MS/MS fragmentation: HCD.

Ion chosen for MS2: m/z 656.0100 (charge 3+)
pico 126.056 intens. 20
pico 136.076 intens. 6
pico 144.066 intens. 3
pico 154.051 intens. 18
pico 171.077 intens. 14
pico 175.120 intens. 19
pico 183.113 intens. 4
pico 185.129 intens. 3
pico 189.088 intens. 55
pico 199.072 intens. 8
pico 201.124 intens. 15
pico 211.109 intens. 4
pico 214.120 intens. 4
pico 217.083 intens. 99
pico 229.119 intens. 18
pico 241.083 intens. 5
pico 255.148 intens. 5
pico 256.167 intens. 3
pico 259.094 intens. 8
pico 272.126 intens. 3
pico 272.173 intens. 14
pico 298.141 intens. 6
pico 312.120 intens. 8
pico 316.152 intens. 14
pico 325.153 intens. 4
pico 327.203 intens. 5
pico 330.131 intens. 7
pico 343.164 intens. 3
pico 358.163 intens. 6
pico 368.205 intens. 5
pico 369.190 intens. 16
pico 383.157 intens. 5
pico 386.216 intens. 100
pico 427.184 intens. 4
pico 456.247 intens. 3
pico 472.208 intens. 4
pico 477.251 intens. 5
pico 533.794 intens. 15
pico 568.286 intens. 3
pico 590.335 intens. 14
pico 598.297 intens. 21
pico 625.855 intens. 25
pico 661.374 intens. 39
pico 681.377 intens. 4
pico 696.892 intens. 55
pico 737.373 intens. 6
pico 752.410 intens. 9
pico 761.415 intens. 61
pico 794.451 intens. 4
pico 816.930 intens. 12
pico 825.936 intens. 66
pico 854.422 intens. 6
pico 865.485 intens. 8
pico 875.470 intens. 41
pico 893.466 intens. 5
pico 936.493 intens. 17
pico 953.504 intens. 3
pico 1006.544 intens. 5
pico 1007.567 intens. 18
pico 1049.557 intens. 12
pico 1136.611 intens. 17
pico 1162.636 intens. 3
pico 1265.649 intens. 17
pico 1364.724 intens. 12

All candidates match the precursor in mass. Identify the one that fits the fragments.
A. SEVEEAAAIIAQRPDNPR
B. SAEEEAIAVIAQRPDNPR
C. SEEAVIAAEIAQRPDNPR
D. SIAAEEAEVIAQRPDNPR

The answer is SEVEEAAAIIAQRPDNPR, option A. Count of matched b and y ions: 16 for A, 7 for B, 9 for C and 8 for D.

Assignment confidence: secure
Ions assigned: 175.120 -> y1, 185.129 -> internal AI, 189.088 -> a2, 199.072 -> b2-H2O, 201.124 -> internal EV-CO, 211.109 -> internal EV-H2O, 214.120 -> internal AAA, 217.083 -> b2, 229.119 -> internal EV, 241.083 -> internal EE-H2O, 255.148 -> y2-NH3, 256.167 -> internal AAI, 259.094 -> internal EE, 272.126 -> internal EAA, 272.173 -> y2, 298.141 -> b3-H2O, 312.120 -> internal EEA-H2O, 316.152 -> b3, 327.203 -> internal AAAI, 330.131 -> internal EEA, 343.164 -> internal EAAA, 358.163 -> internal EVE, 368.205 -> y3-H2O, 369.190 -> y3-NH3, 386.216 -> y3, 427.184 -> b4-H2O, 477.251 -> y8 2+, 533.794 -> y9 2+, 590.335 -> y10 2+, 598.297 -> y5, 625.855 -> y11 2+, 661.374 -> y12 2+, 696.892 -> y13 2+, 737.373 -> y6-NH3, 752.410 -> y14-H2O 2+, 761.415 -> y14 2+, 816.930 -> y15-H2O 2+, 825.936 -> y15 2+, 875.470 -> y16 2+, 953.504 -> y8, 1049.557 -> y9-NH3, 1162.636 -> y10-NH3